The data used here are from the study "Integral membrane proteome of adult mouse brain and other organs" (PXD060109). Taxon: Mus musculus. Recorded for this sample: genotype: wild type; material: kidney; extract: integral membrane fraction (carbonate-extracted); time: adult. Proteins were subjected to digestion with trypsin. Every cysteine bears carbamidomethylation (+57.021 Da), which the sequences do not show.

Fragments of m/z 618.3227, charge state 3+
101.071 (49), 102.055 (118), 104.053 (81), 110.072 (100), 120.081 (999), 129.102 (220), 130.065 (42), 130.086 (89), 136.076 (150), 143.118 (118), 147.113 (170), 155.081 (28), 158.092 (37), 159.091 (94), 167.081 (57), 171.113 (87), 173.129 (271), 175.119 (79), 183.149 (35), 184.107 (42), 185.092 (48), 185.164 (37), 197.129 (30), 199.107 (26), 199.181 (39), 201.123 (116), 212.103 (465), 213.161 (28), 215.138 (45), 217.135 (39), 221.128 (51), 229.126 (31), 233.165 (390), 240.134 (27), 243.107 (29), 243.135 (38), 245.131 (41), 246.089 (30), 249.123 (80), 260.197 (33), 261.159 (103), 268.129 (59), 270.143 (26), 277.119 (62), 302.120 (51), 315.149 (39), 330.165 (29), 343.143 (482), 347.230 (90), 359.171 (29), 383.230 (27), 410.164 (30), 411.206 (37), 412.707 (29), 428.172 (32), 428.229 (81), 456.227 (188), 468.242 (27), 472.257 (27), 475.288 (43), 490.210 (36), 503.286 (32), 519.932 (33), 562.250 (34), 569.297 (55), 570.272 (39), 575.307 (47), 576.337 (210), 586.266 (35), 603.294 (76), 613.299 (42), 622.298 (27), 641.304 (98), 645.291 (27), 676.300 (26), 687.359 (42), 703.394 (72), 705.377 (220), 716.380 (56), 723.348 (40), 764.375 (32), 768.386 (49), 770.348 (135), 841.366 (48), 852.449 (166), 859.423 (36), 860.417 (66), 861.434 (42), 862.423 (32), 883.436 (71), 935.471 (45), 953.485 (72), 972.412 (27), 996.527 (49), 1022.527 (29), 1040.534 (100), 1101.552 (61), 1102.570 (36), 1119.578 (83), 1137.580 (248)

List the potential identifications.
{"LFPNMLPSTFETQSIK": "99%"}

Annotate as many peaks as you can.
imm Q (101.071); imm E (102.055); imm M (104.053); imm F (120.081); y1-H2O (129.102); y1-NH3 (130.086); y1 (147.113); internal-PS-H2O (167.081); internal-SI-CO (173.129); internal-PN-CO (184.107); internal-PS (185.092); internal-SI (201.123); internal-PN (212.103); internal-ML-CO (217.135); internal-TF-CO (221.128); a2 (233.165); internal-ML (245.131); internal-NM (246.089); internal-TF (249.123); y2 (260.197); b2 (261.159); internal-FE (277.119); internal-PNM (343.143); y3 (347.230); internal-FPN (359.171); internal-PNML (456.227); y8-H2O²⁺ (468.242); b4 (472.257); y4 (475.288); internal-FPNM (490.210); internal-PSTFE (562.250); y10²⁺ (569.297); y5 (576.337); b5-NH3 (586.266); b5 (603.294); y6-H2O (687.359); y6 (705.377); b6 (716.380); y7 (852.449); y15-H2O²⁺ (861.434); b8-NH3 (883.436); y8-H2O (935.471); y8 (953.485); y9-H2O (1022.527); y9 (1040.534); y10-H2O (1119.578); y10 (1137.580)

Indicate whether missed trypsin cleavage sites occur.
The peptide contains none.

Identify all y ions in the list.
y1, y2, y3, y4, y5, y6, y7, y8, y9 and y10.

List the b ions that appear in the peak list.
b2, b4, b5 and b6.

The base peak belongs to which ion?
Ion imm F is the peak at m/z 120.081: the immonium ion of phenylalanine.